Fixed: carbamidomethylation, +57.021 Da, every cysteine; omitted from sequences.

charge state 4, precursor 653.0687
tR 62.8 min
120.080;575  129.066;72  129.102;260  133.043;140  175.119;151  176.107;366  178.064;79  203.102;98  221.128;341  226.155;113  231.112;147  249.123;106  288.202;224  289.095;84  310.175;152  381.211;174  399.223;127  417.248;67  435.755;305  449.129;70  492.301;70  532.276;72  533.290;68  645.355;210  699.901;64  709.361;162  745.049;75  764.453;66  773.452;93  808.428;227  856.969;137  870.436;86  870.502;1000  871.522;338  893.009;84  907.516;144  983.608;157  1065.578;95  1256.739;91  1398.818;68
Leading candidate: FTECCQAADKAACLLPKLDELR [0.99]
Mods: only the fixed ones
Chemical formula: C110H181N31O36S3
Mass error: +0.4 ppm
Share of listed intensity explained: 56%
Backbone bonds with an ion: 10 of 21
Taxon: Homo sapiens
Neutral mass: 2608.246 Da
Stretches of unproven order: F1-T2, E3-A7, A8-L14
Annotation:
120.080;575[imm(F)]  129.066;72[unassigned]  129.102;260[unassigned]  133.043;140[imm(C(cam))]  175.119;151[y1]  176.107;366[unassigned]  178.064;79[unassigned]  203.102;98[unassigned]  221.128;341[a2]  226.155;113[internal-PK]  231.112;147[b2-H2O]  249.123;106[b2]  288.202;224[y2]  289.095;84[internal-CQ]  310.175;152[unassigned]  381.211;174[unassigned]  399.223;127[unassigned]  417.248;67[y3]  435.755;305[y7²⁺]  449.129;70[internal-CCQ]  492.301;70[y8²⁺]  532.276;72[y4]  533.290;68[unassigned]  645.355;210[y5]  699.901;64[unassigned]  709.361;162[unassigned]  745.049;75[unassigned]  764.453;66[unassigned]  773.452;93[y6]  808.428;227[unassigned]  856.969;137[y15²⁺]  870.436;86[unassigned]  870.502;1000[y7]  871.522;338[unassigned]  893.009;84[unassigned]  907.516;144[unassigned]  983.608;157[unassigned]  1065.578;95[unassigned]  1256.739;91[unassigned]  1398.818;68[unassigned]

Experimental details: The sample originates from Homo sapiens. Recorded for this sample: clinical group: histologically normal; time: fetal; material: gut; extract: basic reversed-phase peptide fractionation; method: basic reversed-phase fractionation, LTQ Orbitrap Elite; fraction: 17. The peptide ions were fragmented by HCD.